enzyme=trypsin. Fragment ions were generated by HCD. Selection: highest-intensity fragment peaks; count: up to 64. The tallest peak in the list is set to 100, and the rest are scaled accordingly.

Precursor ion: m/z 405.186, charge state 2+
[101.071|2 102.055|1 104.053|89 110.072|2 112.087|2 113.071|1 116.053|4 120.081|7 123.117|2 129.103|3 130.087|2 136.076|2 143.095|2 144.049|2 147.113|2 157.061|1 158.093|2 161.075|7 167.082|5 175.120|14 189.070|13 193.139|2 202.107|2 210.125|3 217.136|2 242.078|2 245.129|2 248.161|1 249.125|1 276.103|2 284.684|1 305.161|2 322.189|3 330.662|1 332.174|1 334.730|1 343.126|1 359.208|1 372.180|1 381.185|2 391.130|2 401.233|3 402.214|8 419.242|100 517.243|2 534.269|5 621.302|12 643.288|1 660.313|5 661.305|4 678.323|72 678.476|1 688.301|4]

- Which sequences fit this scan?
  MGSDPFR
Conf.: confident

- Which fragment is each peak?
  175.12 (y(1)), 322.19 (y(2)), 419.24 (y(3)), 534.27 (y(4)), 621.30 (y(5)), 678.32 (y(6)), 189.07 (b(2)), 276.10 (b(3)), 391.13 (b(4)), 158.09 (y(1)-NH3), 305.16 (y(2)-NH3), 401.23 (y(3)-H2O), 402.21 (y(3)-NH3), 517.24 (y(4)-NH3), 660.31 (y(6)-H2O), 330.66 (y(6)-H2O 2+), 161.08 (a(2)), 217.14 (internal-PF-CO), 245.13 (internal-PF), 104.05 (M immonium), 112.09 (R-NH3 immonium), 120.08 (F immonium)